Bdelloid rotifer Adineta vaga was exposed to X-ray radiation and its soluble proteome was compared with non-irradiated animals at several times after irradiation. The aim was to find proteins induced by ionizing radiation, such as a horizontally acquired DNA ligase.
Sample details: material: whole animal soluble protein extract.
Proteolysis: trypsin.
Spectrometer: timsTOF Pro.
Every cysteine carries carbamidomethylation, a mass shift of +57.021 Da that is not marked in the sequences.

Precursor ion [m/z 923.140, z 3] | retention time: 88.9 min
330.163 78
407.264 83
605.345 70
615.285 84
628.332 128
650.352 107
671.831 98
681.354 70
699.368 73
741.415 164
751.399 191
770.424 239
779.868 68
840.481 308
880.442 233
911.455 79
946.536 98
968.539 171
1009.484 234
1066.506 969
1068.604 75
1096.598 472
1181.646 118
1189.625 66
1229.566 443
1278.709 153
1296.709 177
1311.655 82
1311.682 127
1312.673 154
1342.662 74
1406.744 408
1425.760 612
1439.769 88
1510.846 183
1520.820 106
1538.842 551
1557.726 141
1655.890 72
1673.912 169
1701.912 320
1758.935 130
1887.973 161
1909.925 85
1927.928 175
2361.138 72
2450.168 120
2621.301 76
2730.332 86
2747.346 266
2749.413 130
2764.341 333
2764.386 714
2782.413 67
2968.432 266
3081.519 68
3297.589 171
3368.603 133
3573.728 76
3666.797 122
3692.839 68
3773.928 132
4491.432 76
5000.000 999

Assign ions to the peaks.
  407.264 y3
  650.352 y5
  751.399 y6
  880.442 y7
  1009.484 y8
  1066.506 y9
  1229.566 y10
  615.285 y10^2+
  1342.662 y11
  671.831 y11^2+
  779.868 y13^2+
  1927.928 y16
  628.332 b5
  741.415 b6
  840.481 b7
  968.539 b8
  1096.598 b9
  605.345 b10^2+
  1296.709 b11
  1425.760 b12
  1538.842 b13
  1701.912 b14
  1758.935 b15
  1887.973 b16
  2361.138 b20
  2621.301 b22
  1909.925 y16-H2O
  1278.709 b11-H2O
  1520.820 b13-H2O
  1068.604 a9
  1510.846 a13
  1673.912 a14

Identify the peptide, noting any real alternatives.
#1 IKEQELVQQISELYGEETNEFIK (confident)

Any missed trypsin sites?
Yes; the enzyme missed 1, after K2.

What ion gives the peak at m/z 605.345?
m/z 605.345 represents b10^2+, namely the first 10 residues (IKEQELVQQI), charge 2+.

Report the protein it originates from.
Uncharacterized protein (EDS130_LOCUS29158, A0A815BYP0, Adineta ricciae), residues 341 to 363; the same sequence is also encoded elsewhere (other genes: 2).